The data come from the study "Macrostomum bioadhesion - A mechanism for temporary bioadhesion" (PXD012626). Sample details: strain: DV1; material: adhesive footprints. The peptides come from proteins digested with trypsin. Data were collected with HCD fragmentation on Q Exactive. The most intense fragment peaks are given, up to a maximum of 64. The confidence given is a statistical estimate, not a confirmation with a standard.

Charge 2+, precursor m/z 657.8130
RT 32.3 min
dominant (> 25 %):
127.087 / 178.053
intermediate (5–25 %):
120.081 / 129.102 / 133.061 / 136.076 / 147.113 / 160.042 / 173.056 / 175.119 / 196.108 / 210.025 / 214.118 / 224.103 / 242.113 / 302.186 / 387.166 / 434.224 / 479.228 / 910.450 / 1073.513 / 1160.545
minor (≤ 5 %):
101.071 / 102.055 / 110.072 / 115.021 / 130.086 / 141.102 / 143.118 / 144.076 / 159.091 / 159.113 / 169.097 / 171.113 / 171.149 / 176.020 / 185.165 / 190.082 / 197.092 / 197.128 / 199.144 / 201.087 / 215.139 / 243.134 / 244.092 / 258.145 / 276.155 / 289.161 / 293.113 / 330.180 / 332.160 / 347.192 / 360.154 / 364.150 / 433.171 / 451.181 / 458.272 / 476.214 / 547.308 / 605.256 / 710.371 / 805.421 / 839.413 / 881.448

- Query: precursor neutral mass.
  1313.611 Da, calculated as (m/z − 1.00728) × 2.

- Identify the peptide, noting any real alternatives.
  [+57.0215]-PSYAEYLSAEK
Confidence: highly likely
Could also be: -

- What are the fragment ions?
  Imm-E 102.055 | a1 127.087 | y1-H2O 129.102 | y1-NH3 130.086 | Imm-Y 136.076 | y1 147.113 | internal-AE 201.087 | a2 214.118 | b2-H2O 224.103 | b2 242.113 | y2-H2O 258.145 | y2 276.155 | internal-EY 293.113 | y3 347.192 | internal-YAE 364.150 | b3-H2O 387.166 | y4 434.224 | internal-SYAE 451.181 | b4 476.214 | y5 547.308 | b5 605.256 | y6 710.371 | y7 839.413 | y8 910.450 | y9 1073.513 | y10 1160.545